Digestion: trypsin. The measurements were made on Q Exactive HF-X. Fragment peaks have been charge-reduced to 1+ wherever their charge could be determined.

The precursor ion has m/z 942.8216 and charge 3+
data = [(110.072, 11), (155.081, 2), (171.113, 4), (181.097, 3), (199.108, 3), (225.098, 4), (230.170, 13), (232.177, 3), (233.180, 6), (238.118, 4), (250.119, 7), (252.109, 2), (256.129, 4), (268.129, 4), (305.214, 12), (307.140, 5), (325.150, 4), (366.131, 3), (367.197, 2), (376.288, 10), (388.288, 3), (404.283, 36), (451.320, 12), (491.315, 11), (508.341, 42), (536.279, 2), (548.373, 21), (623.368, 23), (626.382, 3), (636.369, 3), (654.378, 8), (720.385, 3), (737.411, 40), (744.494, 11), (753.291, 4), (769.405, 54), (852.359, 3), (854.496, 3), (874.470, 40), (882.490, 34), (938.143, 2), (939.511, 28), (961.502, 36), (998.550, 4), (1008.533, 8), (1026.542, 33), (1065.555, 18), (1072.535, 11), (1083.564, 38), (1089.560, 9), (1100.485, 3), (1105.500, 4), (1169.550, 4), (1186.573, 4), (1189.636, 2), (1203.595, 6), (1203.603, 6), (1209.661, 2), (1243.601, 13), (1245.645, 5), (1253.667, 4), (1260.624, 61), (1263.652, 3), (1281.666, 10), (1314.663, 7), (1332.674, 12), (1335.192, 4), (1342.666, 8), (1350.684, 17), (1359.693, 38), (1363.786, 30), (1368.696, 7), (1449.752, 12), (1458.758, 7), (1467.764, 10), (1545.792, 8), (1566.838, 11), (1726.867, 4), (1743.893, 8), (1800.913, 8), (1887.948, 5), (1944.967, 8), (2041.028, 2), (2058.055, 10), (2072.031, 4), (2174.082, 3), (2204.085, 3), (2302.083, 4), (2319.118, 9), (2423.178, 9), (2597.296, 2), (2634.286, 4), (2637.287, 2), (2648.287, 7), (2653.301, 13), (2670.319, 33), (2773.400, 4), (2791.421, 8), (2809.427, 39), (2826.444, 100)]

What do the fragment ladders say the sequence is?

Taking the precursor at m/z 942.8216 with its charge of 3+, we get a neutral mass of 2825.443 Da.

Starting from water plus a proton (19.018), the y series reads from the C-terminus:
y1 451.320: +432.302 = K(+304.21)
y2 508.341: +57.021 = G
y3 623.368: +115.027 = D
y4 737.411: +114.043 = N
y5 874.470: +137.059 = H
y6 961.502: +87.032 = S
y7 1089.560: +128.058 = Q
y8 1203.603: +114.043 = N
y9 1260.624: +57.021 = G
y10 1359.693: +99.069 = V
y11 1458.758: +99.065 = V
y12 1545.792: +87.034 = S
y14 1743.893: +198.101 = a gap that could be P + T
y15 1800.913: +57.020 = G
y16 1887.948: +87.035 = S
y17 1944.967: +57.019 = G
y18 2058.055: +113.088 = L/I
y 2423.178: +365.123 = a gap of unknown composition
Subtract the last y ion from the whole peptide (MH+): 403.27 = V with the terminal +304.21

From the N-terminus, the b series, with one proton (1.007) as its origin:
b1 404.283: +403.276 = V with the terminal +304.21
b2 491.315: +87.032 = S
b3 654.378: +163.063 = Y
b4 769.405: +115.027 = D
b5 882.490: +113.085 = L/I
b6 939.511: +57.021 = G
b7 1026.542: +87.031 = S
b8 1083.564: +57.022 = G
b10 1281.666: +198.102 = a gap that could be P + T
b11 1368.696: +87.030 = S
b12 1467.764: +99.068 = V
b13 1566.838: +99.074 = V
b 2204.085: +637.247 = a gap of unknown composition
b 2319.118: +115.033 = D
What is left from the last b ion to MH+ less water: 489.32 = a gap that could be G + K(+304.21)

The steps fix [TMTpro]-VSYDLGSG[198.102]SVVGNQSHNDGK[TMTpro], where a mass stands for residues that they leave open. Mass does not tell L from I, so L stands for either.

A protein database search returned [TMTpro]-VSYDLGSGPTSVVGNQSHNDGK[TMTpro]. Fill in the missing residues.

PT accounts for the 198.102 gap (calc. 198.100).
Its calculated mass is 2825.444 Da, and the precursor gives 2825.443.

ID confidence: 99%
Matched peaks:
2826.444 parent
1260.624 y9
769.405 b4
508.341 y2
737.411 y4
874.470 y5
1359.693 y10
1083.564 b8
961.502 y6
404.283 b1
882.490 b5
1026.542 b7
939.511 b6
623.368 y3
1065.555 b8-18
1350.684 b11-18
1243.601 y9-17
1449.752 b12-18
451.320 y1
305.214 tag ion
110.072 immonium H
1072.535 y7-17
491.315 b2
1566.838 b13
1281.666 b10
2058.055 y18
376.288 a1
1467.764 b12
2423.178 y21
1089.560 y7
2319.118 b20
654.378 b3
1342.666 y10-17
1800.913 y15
1743.893 y14
1008.533 b7-18
1545.792 y12
1944.967 y17
1458.758 y11
1368.696 b11
1203.603 y8
1887.948 y16
256.129 internal-GPT
1253.667 a10
171.113 internal-LG
1186.573 y8-17
225.098 internal-SH
998.550 a7
2072.031 b18-18
238.118 internal-GPT-18
2302.083 b20-17
1726.867 y14-17
181.097 internal-PT-18
2204.085 b19
720.385 y4-17
199.108 internal-PT
626.382 a3
636.369 b3-18
1263.652 b10-18
366.131 internal-SYD
854.496 a5
2041.028 y18-17
252.109 internal-HN
155.081 internal-GP
536.279 y7-18^2